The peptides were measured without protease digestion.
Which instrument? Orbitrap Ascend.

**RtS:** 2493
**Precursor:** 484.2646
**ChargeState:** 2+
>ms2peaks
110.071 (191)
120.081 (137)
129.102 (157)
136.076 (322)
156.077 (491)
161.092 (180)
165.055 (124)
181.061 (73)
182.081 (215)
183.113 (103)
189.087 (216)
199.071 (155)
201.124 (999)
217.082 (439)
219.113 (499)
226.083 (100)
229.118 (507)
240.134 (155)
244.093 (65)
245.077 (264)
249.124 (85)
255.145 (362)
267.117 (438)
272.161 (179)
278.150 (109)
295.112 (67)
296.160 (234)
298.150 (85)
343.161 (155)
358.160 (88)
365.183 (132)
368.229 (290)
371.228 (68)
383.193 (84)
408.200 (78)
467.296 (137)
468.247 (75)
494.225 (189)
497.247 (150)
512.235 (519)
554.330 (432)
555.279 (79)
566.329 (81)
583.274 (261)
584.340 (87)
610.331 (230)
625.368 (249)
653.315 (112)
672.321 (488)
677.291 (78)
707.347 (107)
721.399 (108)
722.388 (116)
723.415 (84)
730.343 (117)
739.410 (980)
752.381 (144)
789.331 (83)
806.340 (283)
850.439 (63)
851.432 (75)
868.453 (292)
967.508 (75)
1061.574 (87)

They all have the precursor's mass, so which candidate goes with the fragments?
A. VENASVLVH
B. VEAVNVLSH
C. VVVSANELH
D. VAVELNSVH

Select A (VENASVLVH). Totals of matched b and y ions: 10 for A, 4 for B, 3 for C and 3 for D.

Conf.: confident, 99%
Assignments:
imm H: 110.071
y(1): 156.077
a(2): 201.124
int EN-H2O: 226.083
b(2): 229.118
int EN: 244.093
y(2): 255.145
b(3): 343.161
y(3): 368.229
int ASVL: 371.228
y(4): 467.296
y(5): 554.330
b(6)-NH3: 583.274
y(6): 625.368
y(7)-H2O: 721.399
y(7)-NH3: 722.388
y(7): 739.410
y(8)-H2O: 850.439
y(8)-NH3: 851.432
y(8): 868.453